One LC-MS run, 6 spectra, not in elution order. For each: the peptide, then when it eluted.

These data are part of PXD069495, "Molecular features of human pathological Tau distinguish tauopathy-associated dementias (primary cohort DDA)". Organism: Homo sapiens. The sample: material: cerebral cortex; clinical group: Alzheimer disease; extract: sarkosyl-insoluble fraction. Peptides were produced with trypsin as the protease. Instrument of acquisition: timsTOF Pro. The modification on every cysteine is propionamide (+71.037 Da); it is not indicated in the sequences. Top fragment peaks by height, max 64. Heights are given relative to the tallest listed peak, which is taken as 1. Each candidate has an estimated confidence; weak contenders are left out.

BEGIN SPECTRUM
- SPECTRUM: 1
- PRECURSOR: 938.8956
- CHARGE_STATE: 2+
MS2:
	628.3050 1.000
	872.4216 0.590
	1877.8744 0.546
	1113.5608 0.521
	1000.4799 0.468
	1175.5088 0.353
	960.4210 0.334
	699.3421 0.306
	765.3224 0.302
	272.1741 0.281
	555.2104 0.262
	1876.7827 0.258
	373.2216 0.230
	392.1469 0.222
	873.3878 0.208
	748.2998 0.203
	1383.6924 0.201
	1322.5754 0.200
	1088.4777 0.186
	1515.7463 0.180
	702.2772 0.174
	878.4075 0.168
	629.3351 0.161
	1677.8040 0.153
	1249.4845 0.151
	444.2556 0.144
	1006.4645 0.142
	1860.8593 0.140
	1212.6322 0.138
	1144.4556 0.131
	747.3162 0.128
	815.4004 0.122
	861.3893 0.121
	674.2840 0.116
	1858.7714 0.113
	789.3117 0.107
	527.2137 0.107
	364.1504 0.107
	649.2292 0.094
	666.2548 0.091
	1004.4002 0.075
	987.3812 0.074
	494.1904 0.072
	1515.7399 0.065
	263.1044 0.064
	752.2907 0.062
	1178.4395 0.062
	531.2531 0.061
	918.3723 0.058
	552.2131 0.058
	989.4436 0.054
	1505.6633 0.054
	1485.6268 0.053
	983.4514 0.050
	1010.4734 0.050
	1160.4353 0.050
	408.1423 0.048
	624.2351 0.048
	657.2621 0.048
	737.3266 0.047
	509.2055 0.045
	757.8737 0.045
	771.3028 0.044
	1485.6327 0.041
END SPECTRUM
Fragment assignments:
263.1044: b2
272.1741: y2
364.1504: a3
392.1469: b3
408.1423: internal DEY
527.2137: a4
531.2531: y5
555.2104: b4
628.3050: y6
674.2840: a5
699.3421: y7
702.2772: b5
771.3028: b6-H2O
789.3117: b6
873.3878: y8
960.4210: y9
987.3812: b8-NH3
1004.4002: b8
1088.4777: y10
1160.4353: b9-H2O
1175.5088: y11
1178.4395: b9
1249.4845: b10
1322.5754: y12
1485.6327: y13
1876.7827: prec
Proposed peptide: FDEYFSQSCAPGSDPR - confident
RT (min): 49.4

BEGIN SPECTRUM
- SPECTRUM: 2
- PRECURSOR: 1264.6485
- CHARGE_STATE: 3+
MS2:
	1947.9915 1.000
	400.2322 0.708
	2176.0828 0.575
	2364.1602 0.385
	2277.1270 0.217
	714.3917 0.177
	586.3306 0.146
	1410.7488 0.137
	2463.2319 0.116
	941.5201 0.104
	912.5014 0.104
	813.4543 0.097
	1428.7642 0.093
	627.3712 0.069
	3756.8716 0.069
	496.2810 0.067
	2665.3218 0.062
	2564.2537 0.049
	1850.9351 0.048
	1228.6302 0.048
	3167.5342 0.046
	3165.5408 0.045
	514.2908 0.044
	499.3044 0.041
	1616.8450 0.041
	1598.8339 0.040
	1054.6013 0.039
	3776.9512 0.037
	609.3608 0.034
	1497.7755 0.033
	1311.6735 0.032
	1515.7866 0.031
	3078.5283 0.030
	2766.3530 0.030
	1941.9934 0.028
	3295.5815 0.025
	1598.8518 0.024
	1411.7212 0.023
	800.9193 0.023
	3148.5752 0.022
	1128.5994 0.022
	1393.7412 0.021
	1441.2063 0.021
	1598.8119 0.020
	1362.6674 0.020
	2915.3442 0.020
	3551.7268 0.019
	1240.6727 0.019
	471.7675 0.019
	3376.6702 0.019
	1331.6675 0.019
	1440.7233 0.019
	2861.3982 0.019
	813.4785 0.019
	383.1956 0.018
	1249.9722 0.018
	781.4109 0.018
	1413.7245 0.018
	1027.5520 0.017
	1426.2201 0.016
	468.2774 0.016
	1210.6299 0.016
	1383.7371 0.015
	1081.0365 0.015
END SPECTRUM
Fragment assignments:
383.1956: b4-H2O
400.2322: y4
496.2810: b5-H2O
499.3044: y5
514.2908: b5
586.3306: y6
609.3608: b6-H2O
627.3712: b6
714.3917: y7
781.4109: b8-H2O
813.4543: y8
912.5014: b9
941.5201: y9
1054.6013: y10
1210.6299: b12-H2O
1228.6302: b12
1240.6727: y11
1311.6735: b13-H2O
1410.7488: b14-H2O
1411.7212: b14-NH3
1428.7642: b14
1440.7233: y27++
1497.7755: b15-H2O
1515.7866: b15
1598.8339: b16-H2O
1616.8450: b16
1850.9351: y17
1941.9934: b19
1947.9915: y18
2176.0828: y20
2277.1270: y21
2364.1602: y22
2463.2319: y23
2564.2537: y24
2665.3218: y25
2766.3530: y26
3078.5283: b29
3148.5752: y30-NH3
3165.5408: y30
Proposed peptide: EALSIIGDINTTTVSTPMPPPVDDSWLQVQSVPAGR - confident
RT (min): 98.4

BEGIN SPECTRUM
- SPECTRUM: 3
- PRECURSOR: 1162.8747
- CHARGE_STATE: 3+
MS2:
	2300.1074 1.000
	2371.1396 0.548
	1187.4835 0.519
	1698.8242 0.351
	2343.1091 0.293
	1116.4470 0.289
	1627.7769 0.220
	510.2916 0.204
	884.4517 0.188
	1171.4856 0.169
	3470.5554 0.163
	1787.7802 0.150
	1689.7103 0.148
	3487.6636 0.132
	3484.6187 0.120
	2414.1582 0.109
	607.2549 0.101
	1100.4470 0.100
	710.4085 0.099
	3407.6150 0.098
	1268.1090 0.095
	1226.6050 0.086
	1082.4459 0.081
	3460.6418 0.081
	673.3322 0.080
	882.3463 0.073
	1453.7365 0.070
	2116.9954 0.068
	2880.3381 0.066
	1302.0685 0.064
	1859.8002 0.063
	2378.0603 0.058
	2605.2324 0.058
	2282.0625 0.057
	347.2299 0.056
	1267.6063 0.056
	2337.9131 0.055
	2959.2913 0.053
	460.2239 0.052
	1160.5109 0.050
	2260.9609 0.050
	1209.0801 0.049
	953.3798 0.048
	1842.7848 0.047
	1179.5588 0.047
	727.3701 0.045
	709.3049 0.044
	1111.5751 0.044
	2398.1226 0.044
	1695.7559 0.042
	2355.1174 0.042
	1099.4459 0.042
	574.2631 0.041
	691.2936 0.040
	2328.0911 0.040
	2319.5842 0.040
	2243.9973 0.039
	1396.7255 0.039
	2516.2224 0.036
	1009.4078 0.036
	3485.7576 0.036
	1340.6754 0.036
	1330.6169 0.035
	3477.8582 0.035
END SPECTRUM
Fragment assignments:
347.2299: y3
460.2239: b4
510.2916: y4
607.2549: b5
710.4085: y6
727.3701: y13++
882.3463: b7
884.4517: y7
953.3798: b8
1111.5751: y9
1116.4470: b9
1187.4835: b10
1226.6050: y10
1267.6063: y23++
1268.1090: y23++ isotope
1396.7255: y12
1453.7365: y13
1627.7769: y14
1689.7103: b15
1698.8242: y15
1842.7848: b17-NH3
1859.8002: b17
2260.9609: b21
2282.0625: y21-H2O
2300.1074: y21
2371.1396: y22
2516.2224: y23-H2O
2605.2324: y24
2880.3381: y26
2959.2913: b27-H2O
Proposed peptide: SSWVM(+15.99)TCAYAPSGNFVACGGLDNICSIYSLK - confident
RT (min): 96.0

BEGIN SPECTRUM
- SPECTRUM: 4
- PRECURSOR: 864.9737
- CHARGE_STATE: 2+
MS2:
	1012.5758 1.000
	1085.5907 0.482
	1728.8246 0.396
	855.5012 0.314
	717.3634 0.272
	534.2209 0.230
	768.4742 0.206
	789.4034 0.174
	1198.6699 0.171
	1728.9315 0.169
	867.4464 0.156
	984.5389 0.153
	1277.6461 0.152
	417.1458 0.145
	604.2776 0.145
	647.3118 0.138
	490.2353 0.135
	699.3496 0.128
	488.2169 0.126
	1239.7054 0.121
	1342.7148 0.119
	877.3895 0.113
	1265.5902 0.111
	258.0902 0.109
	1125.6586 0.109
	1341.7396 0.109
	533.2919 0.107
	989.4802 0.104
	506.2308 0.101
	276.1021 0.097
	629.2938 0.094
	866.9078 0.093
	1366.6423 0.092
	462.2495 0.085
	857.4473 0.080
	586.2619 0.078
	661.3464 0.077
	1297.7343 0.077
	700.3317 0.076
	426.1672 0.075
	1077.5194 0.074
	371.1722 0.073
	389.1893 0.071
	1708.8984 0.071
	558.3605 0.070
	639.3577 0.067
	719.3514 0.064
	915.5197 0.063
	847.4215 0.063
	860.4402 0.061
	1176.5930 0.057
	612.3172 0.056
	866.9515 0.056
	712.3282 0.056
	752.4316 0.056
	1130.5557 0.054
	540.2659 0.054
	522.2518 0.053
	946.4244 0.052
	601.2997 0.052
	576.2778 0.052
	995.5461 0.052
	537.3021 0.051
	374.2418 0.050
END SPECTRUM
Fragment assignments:
258.0902: b2-H2O
276.1021: b2
371.1722: b3-H2O
374.2418: y3
389.1893: b3
490.2353: b4
558.3605: y5
586.2619: b5-H2O
604.2776: b5
699.3496: b6-H2O
700.3317: b6-NH3
717.3634: b6
915.5197: y8
995.5461: y9-NH3
1012.5758: y9
1125.6586: y10
1239.7054: y11
1728.9315: prec
Proposed peptide: CTLTNIPQTQALLNK - confident
RT (min): 61.9

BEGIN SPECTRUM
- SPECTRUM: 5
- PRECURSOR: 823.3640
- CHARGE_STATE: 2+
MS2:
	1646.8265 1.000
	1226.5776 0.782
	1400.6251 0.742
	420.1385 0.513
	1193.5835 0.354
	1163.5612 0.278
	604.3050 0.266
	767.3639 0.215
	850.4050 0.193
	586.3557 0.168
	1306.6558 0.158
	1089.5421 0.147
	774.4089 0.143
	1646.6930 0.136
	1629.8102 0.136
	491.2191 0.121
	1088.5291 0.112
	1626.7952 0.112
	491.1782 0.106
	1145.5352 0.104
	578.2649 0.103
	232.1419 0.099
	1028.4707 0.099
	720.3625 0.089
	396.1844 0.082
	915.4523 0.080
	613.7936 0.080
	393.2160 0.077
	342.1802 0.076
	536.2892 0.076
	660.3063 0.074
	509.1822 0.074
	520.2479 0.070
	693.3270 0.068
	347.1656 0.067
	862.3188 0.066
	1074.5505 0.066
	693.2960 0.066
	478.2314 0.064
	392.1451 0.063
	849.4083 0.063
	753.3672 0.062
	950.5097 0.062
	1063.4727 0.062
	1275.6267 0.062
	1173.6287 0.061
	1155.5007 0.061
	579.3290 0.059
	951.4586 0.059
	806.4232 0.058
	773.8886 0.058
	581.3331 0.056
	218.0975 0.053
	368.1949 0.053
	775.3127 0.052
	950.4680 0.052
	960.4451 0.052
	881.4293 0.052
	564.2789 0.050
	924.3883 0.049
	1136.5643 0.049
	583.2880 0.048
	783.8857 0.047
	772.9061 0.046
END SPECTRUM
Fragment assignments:
218.0975: a2
232.1419: y2
347.1656: y3
392.1451: a3
420.1385: b3
491.2191: y5
604.3050: y6
613.7936: y11++
767.3639: y7
862.3188: b7-NH3
1028.4707: y9
1155.5007: b9
1226.5776: y11
1400.6251: y12
Proposed peptide: CACPTNFYLGSDGR - confident
RT (min): 50.2

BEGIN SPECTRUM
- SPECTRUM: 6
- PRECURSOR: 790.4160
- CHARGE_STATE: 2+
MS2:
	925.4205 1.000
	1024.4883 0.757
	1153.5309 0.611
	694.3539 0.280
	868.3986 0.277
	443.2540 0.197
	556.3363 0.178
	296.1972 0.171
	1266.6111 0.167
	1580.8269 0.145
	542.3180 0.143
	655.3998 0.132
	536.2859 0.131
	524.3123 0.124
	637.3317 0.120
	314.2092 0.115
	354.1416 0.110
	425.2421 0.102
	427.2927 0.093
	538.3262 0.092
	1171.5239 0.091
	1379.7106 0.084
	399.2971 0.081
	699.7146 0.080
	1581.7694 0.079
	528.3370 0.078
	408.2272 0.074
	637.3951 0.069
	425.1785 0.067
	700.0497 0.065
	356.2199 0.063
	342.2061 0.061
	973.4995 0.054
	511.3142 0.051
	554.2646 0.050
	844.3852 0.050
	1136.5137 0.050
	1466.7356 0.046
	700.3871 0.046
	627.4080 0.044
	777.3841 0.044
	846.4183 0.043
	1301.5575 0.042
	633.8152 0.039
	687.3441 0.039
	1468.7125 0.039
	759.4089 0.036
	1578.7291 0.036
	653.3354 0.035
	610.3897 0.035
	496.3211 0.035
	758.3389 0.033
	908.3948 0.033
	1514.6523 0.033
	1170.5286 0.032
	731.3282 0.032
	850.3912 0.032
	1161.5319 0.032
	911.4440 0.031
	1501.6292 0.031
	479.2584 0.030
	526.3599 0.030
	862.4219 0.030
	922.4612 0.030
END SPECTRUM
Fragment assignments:
296.1972: b3-H2O
314.2092: b3
342.2061: internal LEV
356.2199: internal LLE
399.2971: a4
408.2272: y3
427.2927: b4
443.2540: internal SLLE
479.2584: y4
528.3370: a5
536.2859: y5
538.3262: b5-H2O
556.3363: b5
627.4080: a6
633.8152: y12++
637.3317: y6
637.3951: b6-H2O
655.3998: b6
694.3539: y7
850.3912: y8-H2O
868.3986: y8
908.3948: y9-NH3
925.4205: y9
1024.4883: y10
1136.5137: y11-NH3
1153.5309: y11
1266.6111: y12
1379.7106: y13
1466.7356: y14
Proposed peptide: LSLLEVGCGTGANFK - confident
RT (min): 70.0